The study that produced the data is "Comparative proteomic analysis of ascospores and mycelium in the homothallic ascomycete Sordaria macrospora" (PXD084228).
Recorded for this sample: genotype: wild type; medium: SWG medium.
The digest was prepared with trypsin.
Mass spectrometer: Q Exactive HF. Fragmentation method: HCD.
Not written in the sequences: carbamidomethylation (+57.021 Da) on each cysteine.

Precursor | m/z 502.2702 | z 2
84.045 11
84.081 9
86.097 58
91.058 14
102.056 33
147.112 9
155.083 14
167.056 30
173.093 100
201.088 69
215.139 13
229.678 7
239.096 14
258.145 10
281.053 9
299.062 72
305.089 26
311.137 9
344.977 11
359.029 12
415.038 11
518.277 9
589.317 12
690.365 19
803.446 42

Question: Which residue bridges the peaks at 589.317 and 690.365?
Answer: The gap equals 101.048 and corresponds to threonine (T), which has a residue mass of 101.048.

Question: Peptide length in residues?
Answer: It has 9 residues.

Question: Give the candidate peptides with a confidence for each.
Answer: AELTAELEK, 99%

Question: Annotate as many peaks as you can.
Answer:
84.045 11 imm(E-18)
84.081 9 imm(K-17)
86.097 58 imm(L/I)
91.058 14 unknown
102.056 33 imm(E)
147.112 9 y1
155.083 14 unknown
167.056 30 unknown
173.093 100 a2
201.088 69 b2
215.139 13 internal LT
229.678 7 unknown
239.096 14 unknown
258.145 10 y2-18
281.053 9 unknown
299.062 72 unknown
305.089 26 unknown
311.137 9 unknown
344.977 11 unknown
359.029 12 unknown
415.038 11 unknown
518.277 9 y4
589.317 12 y5
690.365 19 y6
803.446 42 y7

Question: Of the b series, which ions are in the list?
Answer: b2.

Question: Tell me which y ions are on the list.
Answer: y1, y4, y5, y6 and y7.